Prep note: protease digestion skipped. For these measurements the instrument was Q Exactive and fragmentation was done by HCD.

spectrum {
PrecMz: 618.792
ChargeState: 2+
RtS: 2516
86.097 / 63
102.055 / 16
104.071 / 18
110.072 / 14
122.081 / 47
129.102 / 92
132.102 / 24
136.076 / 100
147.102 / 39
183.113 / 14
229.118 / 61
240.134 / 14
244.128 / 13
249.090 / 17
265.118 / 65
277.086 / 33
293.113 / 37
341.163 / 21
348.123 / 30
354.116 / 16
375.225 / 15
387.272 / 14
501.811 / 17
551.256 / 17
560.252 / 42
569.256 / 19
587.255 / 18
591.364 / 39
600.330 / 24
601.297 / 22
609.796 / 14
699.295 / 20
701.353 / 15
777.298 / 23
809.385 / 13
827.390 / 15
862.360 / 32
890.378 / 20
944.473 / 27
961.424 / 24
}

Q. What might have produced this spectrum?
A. YEDKYYKEV
How sure: 0.99
Also possible: n/a

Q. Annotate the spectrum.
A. imm Y 136.08 | a2 265.12 | y2-H2O 229.12 | b8++ 560.25 | b2 293.11 | b6 862.36 | y7 944.47 | b5 699.30 | imm E 102.06 | y5 701.35 | y3 375.23

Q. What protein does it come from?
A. Midasin (MDN1, Q9NU22), residues 2766 to 2774.

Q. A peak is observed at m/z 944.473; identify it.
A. Ion: y7. m/z: 944.473. Corresponds to the last 7 residues (DKYYKEV), charge 1+.

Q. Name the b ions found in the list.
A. b2, b5, b6 and b8.

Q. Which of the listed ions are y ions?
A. y3, y5 and y7.